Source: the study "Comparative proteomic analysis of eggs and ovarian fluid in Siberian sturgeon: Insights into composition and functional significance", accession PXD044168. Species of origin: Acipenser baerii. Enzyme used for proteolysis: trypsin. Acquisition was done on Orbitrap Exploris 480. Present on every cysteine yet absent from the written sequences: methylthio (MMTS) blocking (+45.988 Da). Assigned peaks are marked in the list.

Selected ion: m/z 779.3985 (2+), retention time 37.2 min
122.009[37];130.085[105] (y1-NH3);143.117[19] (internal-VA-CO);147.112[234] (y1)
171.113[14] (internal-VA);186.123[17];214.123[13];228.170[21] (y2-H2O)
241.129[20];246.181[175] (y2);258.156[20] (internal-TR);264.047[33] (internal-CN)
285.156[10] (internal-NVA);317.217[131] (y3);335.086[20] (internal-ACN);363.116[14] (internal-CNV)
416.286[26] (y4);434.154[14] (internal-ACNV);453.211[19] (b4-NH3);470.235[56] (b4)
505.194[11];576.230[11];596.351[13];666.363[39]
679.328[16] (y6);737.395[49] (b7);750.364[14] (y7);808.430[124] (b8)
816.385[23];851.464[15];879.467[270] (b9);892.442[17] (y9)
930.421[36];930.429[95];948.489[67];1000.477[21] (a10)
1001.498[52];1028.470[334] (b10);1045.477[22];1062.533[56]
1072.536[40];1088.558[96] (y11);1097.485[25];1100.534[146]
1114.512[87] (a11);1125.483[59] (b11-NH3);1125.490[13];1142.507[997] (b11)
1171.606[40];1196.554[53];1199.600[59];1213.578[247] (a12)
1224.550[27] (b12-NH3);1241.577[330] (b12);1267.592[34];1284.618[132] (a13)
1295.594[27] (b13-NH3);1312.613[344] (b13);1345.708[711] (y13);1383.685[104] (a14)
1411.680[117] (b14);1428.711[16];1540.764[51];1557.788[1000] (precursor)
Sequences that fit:
- PDTRPVAAACNVAVK (very high)
PTMs: only the fixed ones
Calculated mass: 1556.7803 Da
Mass error: +1.4 ppm
Backbone bonds with an ion: 11 of 14
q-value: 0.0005
Source protein: Vitellogenin-like (AOXY_G13922, A0AAD8G1Q3)
Measured neutral mass: 1556.782 Da
Order not shown by the fragments: P1-D2, T3-R4, P5-V6